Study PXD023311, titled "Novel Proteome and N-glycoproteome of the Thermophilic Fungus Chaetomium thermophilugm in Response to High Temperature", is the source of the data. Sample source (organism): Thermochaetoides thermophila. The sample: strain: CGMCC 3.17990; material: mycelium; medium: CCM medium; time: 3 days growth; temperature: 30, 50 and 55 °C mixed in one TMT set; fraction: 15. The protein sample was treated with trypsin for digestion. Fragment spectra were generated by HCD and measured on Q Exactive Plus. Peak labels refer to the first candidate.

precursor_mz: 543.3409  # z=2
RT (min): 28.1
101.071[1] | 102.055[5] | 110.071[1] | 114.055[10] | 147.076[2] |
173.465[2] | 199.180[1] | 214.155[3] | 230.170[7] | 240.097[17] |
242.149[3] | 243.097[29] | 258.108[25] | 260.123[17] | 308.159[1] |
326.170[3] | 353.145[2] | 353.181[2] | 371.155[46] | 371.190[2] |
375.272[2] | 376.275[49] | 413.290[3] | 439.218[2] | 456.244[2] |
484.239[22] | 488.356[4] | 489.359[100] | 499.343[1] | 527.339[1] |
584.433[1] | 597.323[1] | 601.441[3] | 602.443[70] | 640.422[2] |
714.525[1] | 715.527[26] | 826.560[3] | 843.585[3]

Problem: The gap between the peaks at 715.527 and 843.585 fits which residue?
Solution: The gap equals 128.058 and corresponds to glutamine (Q), which has a residue mass of 128.059.

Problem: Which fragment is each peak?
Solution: 376.28 is y1 +K[TMT6plex], 489.36 is y2 +L, 602.44 is y3 +I, 715.53 is y4 +L, 843.59 is y5 +Q, 114.06 is b1 +[Acetyl]-A, 243.10 is b2 +E, 371.16 is b3 +Q, 484.24 is b4 +L, 597.32 is b5 +I, 584.43 is y3-H2O, 826.56 is y5-NH3, 353.15 is b3-H2O, 456.24 is a4, 214.16 is internal QL-CO, 240.10 is internal EQ-H2O, 242.15 is internal QL, 258.11 is internal EQ, 353.18 is internal EQL-H2O, 371.19 is internal EQL, 101.07 is imm. Q, 102.06 is imm. E, 230.17 is intact tag

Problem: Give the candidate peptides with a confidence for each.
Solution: [Acetyl]-AEQLILK[TMT6plex] 99%